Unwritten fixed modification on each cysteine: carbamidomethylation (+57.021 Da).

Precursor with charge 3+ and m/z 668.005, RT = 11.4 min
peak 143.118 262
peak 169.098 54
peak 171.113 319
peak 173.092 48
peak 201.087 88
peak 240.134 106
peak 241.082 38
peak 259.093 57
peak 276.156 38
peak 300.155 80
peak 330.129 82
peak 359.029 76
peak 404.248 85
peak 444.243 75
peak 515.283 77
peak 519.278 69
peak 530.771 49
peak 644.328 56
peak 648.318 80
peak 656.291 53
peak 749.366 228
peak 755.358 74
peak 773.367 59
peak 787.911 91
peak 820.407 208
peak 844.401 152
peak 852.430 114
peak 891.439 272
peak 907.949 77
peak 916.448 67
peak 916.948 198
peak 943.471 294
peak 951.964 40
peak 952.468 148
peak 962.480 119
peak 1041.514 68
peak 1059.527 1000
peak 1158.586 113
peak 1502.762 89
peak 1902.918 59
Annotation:
143.118  a_2
169.098  internal PA
171.113  b_2
173.092  internal AT
201.087  internal AE
240.134  internal PAA
241.082  internal EE-H2O
259.093  internal EE
276.156  y_2
300.155  b_3
330.129  internal AEE
404.248  y_3
444.243  internal SEKV
519.278  y_4
648.318  y_5
749.366  y_6
820.407  y_7
844.401  b_8
891.439  y_8
916.448  y_17^2+
943.471  b_9
951.964  y_18^2+
962.480  y_9
1041.514  y_10-H2O
1059.527  y_10
1158.586  y_11
1502.762  y_14
1902.918  y_18
Best hit: VAEEASEKVPAAATEDKEK (prob. 0.99)
PTMs: none; Molecular formula: C84H140N22O34; Matched intensity: 80%; Backbone bonds with an ion: 14 of 18; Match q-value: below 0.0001

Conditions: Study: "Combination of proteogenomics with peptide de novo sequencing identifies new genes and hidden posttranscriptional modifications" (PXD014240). The sample derives from Sordaria macrospora. Conditions of this sample: strain: R19027 (wild type); genotype: wild type; genome: PRJNA391581; material: mycelium; time: 7 days; medium: BMM liquid medium; method: trypsin digestion, pH 8. Cleavage enzyme: trypsin.